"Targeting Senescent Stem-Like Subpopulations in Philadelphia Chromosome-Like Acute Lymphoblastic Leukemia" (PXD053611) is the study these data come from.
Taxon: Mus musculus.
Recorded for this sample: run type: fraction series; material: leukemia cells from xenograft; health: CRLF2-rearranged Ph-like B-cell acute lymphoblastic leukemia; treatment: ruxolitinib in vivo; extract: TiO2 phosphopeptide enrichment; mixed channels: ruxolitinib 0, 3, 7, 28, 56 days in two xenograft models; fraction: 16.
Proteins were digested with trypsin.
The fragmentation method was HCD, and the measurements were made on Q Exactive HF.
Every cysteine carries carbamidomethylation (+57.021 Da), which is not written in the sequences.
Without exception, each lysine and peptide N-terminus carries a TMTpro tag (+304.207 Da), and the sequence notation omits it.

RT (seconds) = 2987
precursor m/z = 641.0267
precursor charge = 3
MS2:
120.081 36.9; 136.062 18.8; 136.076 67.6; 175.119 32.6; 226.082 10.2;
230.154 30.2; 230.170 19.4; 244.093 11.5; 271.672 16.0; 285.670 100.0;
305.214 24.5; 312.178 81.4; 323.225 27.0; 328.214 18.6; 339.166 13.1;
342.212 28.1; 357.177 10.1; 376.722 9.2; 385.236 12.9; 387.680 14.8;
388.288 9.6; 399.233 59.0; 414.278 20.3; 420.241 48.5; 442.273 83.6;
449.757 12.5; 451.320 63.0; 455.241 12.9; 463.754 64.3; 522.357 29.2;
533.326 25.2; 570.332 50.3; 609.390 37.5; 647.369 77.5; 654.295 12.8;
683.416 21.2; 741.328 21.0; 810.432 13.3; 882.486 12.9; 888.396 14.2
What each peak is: {"y1": 451.320, "y2": 522.357, "y3": 609.390, "y6": 882.486, "b1": 442.273, "b2": 570.332, "b2(2+)": 285.670, "b3": 683.416, "b3(2+)": 342.212, "b4(2+)": 399.233, "b5(2+)": 463.754, "b5-17(2+)": 455.241, "a1": 414.278, "NE-18 internal": 226.082, "NE internal": 244.093, "LNE-18 internal": 339.166, "LNE internal": 357.177, "cleaved tag": 305.214}
Interpretation: HQLNELGSESAK [0.99]
Chemical formula: C70[13C]14H139N19[15N]4O27
Calculated monoisotopic mass: 1920.0562 Da
Precursor error: +1.1 ppm
Matched intensity: 51%
Protein match: Nipped-B-like protein (Nipbl, Q6KCD5)
Organism: Mus musculus
Observed mass: 1920.058 Da